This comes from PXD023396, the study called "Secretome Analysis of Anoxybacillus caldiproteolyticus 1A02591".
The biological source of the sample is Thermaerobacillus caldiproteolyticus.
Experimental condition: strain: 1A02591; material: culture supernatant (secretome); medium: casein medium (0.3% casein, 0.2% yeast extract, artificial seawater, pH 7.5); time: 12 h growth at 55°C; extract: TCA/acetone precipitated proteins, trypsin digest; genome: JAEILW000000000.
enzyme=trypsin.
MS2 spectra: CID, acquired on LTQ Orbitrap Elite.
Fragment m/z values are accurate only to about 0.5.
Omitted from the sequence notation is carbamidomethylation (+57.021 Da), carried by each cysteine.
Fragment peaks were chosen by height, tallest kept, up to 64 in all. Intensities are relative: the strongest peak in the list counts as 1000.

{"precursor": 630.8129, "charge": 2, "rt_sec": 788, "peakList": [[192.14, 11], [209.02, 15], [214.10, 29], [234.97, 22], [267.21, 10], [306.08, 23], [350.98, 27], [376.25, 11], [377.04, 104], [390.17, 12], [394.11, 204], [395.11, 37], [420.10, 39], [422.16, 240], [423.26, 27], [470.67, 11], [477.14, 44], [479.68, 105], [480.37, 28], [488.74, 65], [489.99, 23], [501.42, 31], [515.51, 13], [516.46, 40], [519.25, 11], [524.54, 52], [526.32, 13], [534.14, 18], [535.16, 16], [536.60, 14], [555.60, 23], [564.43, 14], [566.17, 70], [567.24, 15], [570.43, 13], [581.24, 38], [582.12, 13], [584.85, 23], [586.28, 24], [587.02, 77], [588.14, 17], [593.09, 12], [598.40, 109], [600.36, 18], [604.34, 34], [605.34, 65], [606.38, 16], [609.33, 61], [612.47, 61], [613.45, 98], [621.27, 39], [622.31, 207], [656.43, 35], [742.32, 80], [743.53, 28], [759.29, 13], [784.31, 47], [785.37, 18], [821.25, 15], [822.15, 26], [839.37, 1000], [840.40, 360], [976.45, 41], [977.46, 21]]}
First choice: VNAHPHQSASGR
Est. probability: 0.99
Formula: C51H81N21O17; Calculated monoisotopic mass: 1259.6119 Da; Cleavages seen: 7 of 11; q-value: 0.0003; Neutral mass: 1259.611 Da
Peak labels: {"390.17": "y4", "394.11": "a4", "422.16": "b4", "423.26": "b4+i", "477.14": "y5", "479.68": "y9-H2O(2+)", "488.74": "y9(2+)", "581.24": "y11(2+)", "605.34": "y6", "606.38": "y6+i", "656.43": "b6", "742.32": "y7", "784.31": "b7", "785.37": "b7+i", "839.37": "y8", "840.40": "y8+i", "976.45": "y9", "977.46": "y9+i"}